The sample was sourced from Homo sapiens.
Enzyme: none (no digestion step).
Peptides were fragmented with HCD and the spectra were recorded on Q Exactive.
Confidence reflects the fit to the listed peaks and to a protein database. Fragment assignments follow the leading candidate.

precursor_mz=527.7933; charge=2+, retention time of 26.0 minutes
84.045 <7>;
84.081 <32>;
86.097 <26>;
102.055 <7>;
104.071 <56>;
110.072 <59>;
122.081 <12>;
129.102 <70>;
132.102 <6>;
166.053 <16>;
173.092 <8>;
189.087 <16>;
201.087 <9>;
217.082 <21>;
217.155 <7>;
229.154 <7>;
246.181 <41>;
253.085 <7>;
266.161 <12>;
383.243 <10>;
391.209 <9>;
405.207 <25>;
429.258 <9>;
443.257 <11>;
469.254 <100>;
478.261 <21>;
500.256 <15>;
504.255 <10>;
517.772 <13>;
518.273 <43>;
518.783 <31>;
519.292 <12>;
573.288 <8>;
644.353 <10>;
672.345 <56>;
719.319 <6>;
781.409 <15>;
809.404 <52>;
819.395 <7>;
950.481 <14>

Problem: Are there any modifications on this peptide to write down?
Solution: No, none.

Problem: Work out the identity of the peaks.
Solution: 246.181 [y2+], 383.243 [y3+], 504.255 [b4+], 672.345 [b6+], 809.404 [b7+], 405.207 [b7++], 469.254 [b8++], 229.154 [y2-NH3+], 644.353 [a6+], 781.409 [a7+], 518.783 [parent-H2O++], 173.092 [int EA-CO], 201.087 [int EA], 266.161 [int HK], 84.045 [Imm-E-H2O], 84.081 [Imm-K-NH3], 102.055 [Imm-E], 110.072 [Imm-H]

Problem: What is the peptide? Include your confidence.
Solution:
1) REAFPAHKV	secure

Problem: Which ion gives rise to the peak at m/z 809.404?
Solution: Peak m/z 809.404 -> b7+: the first 7 residues (REAFPAH), charge 1+.

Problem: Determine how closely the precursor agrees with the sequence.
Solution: A theoretical m/z of 527.7933 puts the error at +0.1 ppm.

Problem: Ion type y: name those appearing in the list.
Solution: y2 and y3.

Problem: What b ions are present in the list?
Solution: b4, b6, b7 and b8.